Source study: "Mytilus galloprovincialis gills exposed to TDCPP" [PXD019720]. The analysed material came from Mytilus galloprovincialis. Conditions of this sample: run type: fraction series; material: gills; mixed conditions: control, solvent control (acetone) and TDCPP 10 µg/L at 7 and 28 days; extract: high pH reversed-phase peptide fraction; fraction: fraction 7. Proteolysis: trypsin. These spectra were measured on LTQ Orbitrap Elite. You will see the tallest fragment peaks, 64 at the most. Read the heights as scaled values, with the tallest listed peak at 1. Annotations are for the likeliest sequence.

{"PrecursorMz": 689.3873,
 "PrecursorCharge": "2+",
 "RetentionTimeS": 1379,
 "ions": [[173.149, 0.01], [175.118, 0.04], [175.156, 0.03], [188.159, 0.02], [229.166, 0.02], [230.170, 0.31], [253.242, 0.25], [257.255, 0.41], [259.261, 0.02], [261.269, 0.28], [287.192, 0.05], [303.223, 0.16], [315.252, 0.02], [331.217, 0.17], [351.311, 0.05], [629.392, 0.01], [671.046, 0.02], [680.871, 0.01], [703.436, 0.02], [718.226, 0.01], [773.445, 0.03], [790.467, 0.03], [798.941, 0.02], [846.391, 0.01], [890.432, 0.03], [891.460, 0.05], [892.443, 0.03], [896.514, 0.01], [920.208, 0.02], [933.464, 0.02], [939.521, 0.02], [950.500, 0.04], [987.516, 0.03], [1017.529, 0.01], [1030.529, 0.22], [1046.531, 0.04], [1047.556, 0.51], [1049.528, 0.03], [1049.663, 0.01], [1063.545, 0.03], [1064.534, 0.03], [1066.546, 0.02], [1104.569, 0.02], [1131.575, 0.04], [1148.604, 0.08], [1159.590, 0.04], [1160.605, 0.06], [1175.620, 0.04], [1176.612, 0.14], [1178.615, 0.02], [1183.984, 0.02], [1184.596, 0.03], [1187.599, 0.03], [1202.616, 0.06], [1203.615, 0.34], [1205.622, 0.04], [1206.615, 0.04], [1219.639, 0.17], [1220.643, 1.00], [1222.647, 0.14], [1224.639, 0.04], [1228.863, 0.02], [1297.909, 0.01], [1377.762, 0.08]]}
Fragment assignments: 175.118 y_1 +R, 703.436 y_4 +GNK(tmt), 790.467 y_5 +S, 950.500 y_6 +C(cam), 1047.556 y_7 +P, 331.217 b_1 +(tmt)-T, 846.391 b_6, 629.392 y_3-NH3, 773.445 y_5-NH3, 933.464 y_6-NH3, 1030.529 y_7-NH3, 303.223 a_1, 680.871 parent-NH3^2+, 1377.762 parent, 230.170 tag ion
Interpretation: (tmt)-TPC(cam)SGNK(tmt)R (almost certain, 99%)
Theoretical neutral mass: 1376.7600 Da; Bond coverage: 6 of 7; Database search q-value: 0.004; Observed mass: 1376.760 Da; Residues the ladder does not order: G5-N6